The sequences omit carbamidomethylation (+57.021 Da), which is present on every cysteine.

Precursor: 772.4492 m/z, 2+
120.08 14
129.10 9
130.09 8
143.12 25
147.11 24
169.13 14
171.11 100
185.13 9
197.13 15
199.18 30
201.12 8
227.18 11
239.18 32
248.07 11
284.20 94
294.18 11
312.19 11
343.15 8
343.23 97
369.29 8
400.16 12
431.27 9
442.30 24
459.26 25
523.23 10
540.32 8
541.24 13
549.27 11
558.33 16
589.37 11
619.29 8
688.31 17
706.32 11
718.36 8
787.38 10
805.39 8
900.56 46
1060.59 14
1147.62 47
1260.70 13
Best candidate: VALISCPTLFVPVK
Chance of being right: 0.99
Explained intensity: 80% | Bonds covered: 9 of 13 | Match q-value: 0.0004
Assignments:
120.08 14 immonium F
129.10 9 y1-H2O
130.09 8 y1-NH3
143.12 25 a2
147.11 24 y1
169.13 14 int. VP-CO
171.11 100 b2
185.13 9 int. AL
197.13 15 int. VP
199.18 30 int. LI-CO
201.12 8 int. IS
227.18 11 int. LI
239.18 32 unknown
248.07 11 int. SC
284.20 94 b3
294.18 11 int. PTL-H2O
312.19 11 int. PTL
343.15 8 unknown
343.23 97 y3
369.29 8 unknown
400.16 12 unknown
431.27 9 unknown
442.30 24 y4
459.26 25 int. PTLF
523.23 10 unknown
540.32 8 unknown
541.24 13 unknown
549.27 11 unknown
558.33 16 int. PTLFV
589.37 11 y5
619.29 8 unknown
688.31 17 unknown
706.32 11 unknown
718.36 8 unknown
787.38 10 unknown
805.39 8 unknown
900.56 46 y8
1060.59 14 y9
1147.62 47 y10
1260.70 13 y11

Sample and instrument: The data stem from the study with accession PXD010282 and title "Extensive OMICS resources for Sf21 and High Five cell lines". Organisms in this study: Spodoptera frugiperda and Trichoplusia ni. The sample: strain: Sf21; material: cells; extract: tryptic peptides, high pH reversed-phase prefractionated; method: MaxQuant Andromeda peak list, HCD FTMS. Proteins were digested with trypsin. Note that fragments of known charge are reported as if singly charged.